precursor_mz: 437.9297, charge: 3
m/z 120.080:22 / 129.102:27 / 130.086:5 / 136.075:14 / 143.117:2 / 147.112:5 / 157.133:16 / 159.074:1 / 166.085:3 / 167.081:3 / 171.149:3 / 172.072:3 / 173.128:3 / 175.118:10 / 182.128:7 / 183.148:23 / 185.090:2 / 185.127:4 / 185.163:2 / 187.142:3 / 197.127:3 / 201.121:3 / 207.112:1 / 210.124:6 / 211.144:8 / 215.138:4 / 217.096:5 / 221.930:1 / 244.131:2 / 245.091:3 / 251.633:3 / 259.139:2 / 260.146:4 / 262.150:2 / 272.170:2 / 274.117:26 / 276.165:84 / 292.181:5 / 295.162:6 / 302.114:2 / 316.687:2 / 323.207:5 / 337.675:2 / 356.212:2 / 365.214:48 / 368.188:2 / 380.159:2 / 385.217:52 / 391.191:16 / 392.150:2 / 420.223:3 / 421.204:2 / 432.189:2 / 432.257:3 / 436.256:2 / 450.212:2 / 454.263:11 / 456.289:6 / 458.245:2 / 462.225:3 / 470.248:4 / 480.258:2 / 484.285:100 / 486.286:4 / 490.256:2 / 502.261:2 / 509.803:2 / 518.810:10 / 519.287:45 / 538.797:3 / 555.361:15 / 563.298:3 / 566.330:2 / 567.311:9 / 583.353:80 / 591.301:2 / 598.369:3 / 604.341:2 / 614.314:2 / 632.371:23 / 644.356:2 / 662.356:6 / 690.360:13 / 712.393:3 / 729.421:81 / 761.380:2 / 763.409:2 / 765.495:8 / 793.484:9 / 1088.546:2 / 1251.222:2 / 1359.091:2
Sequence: RIDVVPIKDTR - almost certain
PTMs: none; Mass error: +0.2 ppm; Explained intensity: 70%; Cleavages seen: 8 of 10; Observed mass: 1310.767 Da; Order not shown by the fragments: R1-D3
Ion assignments: b4 = 484.29, y2 = 276.17, y6 = 729.42, b5 = 583.35, b3 = 385.22, y6++ = 365.21, y4 = 519.29, y5 = 632.37, int PI-CO = 183.15, y3 = 391.19, a5 = 555.36, int PIKD = 454.26, y1 = 175.12, b9++ = 518.81, b7 = 793.48, a7 = 765.50, int PI = 211.14, a4 = 456.29, b5++ = 292.18, y4++ = 260.15, y6-NH3 = 712.39, y4-NH3++ = 251.63, int VP = 197.13, p-NH3+++ = 432.26, y2-NH3 = 259.14, y4-NH3 = 502.26, b5-NH3 = 566.33, y6-H2O++ = 356.21, b3-NH3 = 368.19, y5++ = 316.69, b9-H2O++ = 509.80

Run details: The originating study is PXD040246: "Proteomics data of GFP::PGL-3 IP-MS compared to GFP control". organism=Caenorhabditis elegans. Sample details: material: embryos; treatment: heat stress (26 °C); extract: GFP-Trap immunoprecipitation. Protein cleavage by trypsin. Mass spectrometer: Orbitrap Exploris 480. Fragmentation method: HCD.